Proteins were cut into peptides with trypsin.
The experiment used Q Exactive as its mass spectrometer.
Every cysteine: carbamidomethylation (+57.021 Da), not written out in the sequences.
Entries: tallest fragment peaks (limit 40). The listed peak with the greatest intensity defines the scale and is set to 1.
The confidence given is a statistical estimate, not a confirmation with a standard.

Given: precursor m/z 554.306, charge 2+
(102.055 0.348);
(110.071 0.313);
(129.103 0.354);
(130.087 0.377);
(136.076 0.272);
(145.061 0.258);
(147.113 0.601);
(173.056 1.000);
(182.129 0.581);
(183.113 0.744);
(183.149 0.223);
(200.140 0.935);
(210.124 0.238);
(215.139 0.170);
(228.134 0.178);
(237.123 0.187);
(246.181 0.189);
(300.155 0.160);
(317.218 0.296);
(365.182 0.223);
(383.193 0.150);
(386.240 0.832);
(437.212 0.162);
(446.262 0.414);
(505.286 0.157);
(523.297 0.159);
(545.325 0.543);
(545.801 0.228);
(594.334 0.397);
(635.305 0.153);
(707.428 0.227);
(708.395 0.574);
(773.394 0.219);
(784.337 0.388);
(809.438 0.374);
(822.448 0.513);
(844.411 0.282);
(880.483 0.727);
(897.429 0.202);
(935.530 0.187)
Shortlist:
1. QVATYVEAVK (prob. 99%)
Modified residues: none
Monoisotopic mass: 1106.5972 Da
Matched intensity: 48%
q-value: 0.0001
Neutral mass: 1106.597 Da
Interpreted peaks:
y1: 147.11
y2: 246.18
y3: 317.22
y4: 446.26
y5: 545.33
y6: 708.40
y7: 809.44
y8: 880.48
b2: 228.13
y1-H2O: 129.10
y1-NH3: 130.09
b2-H2O: 210.12
b4-NH3: 383.19
b8-H2O: 844.41
a2: 200.14
internal-VEA: 300.16
Imm-E: 102.06
Imm-Y: 136.08